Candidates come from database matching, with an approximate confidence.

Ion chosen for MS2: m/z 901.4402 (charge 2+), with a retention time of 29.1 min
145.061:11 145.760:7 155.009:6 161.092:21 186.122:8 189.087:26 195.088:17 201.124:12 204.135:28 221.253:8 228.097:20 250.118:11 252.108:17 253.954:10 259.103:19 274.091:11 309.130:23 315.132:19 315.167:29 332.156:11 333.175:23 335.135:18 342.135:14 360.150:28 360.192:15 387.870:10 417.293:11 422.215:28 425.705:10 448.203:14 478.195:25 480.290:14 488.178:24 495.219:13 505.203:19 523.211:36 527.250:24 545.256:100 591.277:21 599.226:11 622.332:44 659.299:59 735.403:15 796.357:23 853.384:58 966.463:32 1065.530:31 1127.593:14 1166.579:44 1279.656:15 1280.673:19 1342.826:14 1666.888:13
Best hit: TSGNYITVIGHNPDEGK [99%]
Calculated mass: 1800.8642 Da | Matched intensity: 70% | Bonds covered: 13 of 16 | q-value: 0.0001 | From protein: Uncharacterized protein (MMYC01_202458, A0A175WC50) | Residues whose order the peaks leave open: T1-S2, G3-N4, G16-K17
Peak labels: 204.135 y2, 333.175 y3, 448.203 y4, 545.256 y5, 659.299 y6, 796.357 y7, 853.384 y8, 966.463 y9, 1065.530 y10, 1166.579 y11, 1279.656 y12, 189.087 b2, 360.150 b4, 523.211 b5, 186.122 y2-H2O, 315.167 y3-H2O, 527.250 y5-H2O, 228.097 b3-H2O, 505.203 b5-H2O, 161.092 a2, 332.156 a4, 495.219 a5, 145.061 internal SG, 195.088 internal GH, 201.124 internal TV, 252.108 internal HN, 259.103 internal SGN, 309.130 internal GHN, 335.135 internal GNY, 422.215 internal IGHN

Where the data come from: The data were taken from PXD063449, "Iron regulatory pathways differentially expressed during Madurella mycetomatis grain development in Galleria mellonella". organism=Madurella mycetomatis. The sample: strain: MM55; material: mycelia; treatment: iron limitation; time: 7 days; medium: iron-deplete yeast nitrogen base with glucose and glutamine, pH 6.5; extract: SDS lysate, FASP tryptic digest. Enzymatic digestion was performed using trypsin. Tandem mass spectra were obtained on Q Exactive by means of HCD fragmentation.